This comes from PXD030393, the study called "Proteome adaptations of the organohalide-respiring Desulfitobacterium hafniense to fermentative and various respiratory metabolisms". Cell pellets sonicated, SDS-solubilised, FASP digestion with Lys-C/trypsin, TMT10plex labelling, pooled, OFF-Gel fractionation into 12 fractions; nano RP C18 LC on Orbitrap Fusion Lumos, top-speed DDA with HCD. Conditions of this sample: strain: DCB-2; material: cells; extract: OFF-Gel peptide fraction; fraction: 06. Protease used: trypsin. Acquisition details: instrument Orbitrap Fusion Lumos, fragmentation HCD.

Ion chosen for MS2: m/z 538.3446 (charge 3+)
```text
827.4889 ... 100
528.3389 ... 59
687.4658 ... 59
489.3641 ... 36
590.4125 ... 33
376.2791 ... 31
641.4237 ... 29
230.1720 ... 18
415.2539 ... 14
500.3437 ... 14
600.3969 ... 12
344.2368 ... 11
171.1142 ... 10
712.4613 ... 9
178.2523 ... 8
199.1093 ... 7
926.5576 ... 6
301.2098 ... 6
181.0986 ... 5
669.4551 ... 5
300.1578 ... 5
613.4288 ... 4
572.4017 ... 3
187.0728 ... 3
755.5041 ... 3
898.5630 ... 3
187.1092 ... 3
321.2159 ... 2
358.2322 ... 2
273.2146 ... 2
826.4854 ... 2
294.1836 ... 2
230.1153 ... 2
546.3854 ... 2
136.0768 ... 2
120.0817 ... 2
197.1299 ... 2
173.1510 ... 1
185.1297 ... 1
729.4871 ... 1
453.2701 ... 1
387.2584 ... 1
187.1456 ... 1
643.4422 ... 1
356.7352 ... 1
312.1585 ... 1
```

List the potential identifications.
{"[TMT6plex]-AGGLLADVPTLK[TMT6plex]": 0.99}

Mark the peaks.
376.2791 (y1) | 489.3641 (y2) | 590.4125 (y3) | 687.4658 (y4) | 344.2368 (y4++) | 301.2098 (b1) | 358.2322 (b2) | 415.2539 (b3) | 528.3389 (b4) | 641.4237 (b5) | 712.4613 (b6) | 827.4889 (b7) | 926.5576 (b8) | 572.4017 (y3-H2O) | 669.4551 (y4-H2O) | 273.2146 (a1) | 387.2584 (a3) | 500.3437 (a4) | 613.4288 (a5) | 898.5630 (a8) | 171.1142 (internal GL) | 181.0986 (internal PT-H2O) | 185.1297 (internal LA) | 187.0728 (internal AD) | 197.1299 (internal VP) | 199.1093 (internal PT) | 300.1578 (internal LAD) | 312.1585 (internal DVP) | 230.1720 (cleaved tag)

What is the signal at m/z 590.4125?
The identity of the m/z 590.4125 peak is y3: the last 3 residues (TLK), charge 1+.